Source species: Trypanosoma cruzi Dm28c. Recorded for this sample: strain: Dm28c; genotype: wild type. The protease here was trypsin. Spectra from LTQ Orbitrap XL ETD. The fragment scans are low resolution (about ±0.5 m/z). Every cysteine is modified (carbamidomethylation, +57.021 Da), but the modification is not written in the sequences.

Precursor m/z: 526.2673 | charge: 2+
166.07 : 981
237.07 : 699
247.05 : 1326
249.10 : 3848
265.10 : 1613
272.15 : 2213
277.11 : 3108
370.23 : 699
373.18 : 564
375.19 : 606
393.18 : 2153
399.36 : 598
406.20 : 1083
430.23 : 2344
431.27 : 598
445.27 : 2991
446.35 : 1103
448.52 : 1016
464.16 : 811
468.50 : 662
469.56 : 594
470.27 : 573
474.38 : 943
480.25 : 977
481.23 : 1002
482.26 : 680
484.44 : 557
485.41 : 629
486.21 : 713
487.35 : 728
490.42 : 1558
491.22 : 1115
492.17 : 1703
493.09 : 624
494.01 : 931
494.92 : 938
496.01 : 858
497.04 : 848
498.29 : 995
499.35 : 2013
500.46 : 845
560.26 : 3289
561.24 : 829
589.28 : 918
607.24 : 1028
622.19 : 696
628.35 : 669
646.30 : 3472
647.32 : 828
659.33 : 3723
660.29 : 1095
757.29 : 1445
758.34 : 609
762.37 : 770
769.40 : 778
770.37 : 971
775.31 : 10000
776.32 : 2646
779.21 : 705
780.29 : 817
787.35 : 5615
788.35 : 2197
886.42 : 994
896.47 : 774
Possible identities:
1. [Formyl]-HVQVDQAAR, probability 80%
Neutral mass: 1050.520 Da
Fragment annotation: 445.27 [y4] | 560.26 [y5 +D] | 659.33 [y6 +V] | 787.35 [y7 +Q] | 886.42 [y8 +V] | 166.07 [b1 +[Formyl]-H] | 265.10 [b2 +V] | 393.18 [b3 +Q] | 492.17 [b4 +V] | 607.24 [b5 +D] | 769.40 [y7-H2O] | 770.37 [y7-NH3] | 247.05 [b2-H2O] | 375.19 [b3-H2O] | 589.28 [b5-H2O] | 237.07 [a2] | 446.35 [y4 M+1] | 493.09 [b4 M+1] | 561.24 [y5 M+1] | 660.29 [y6 M+1]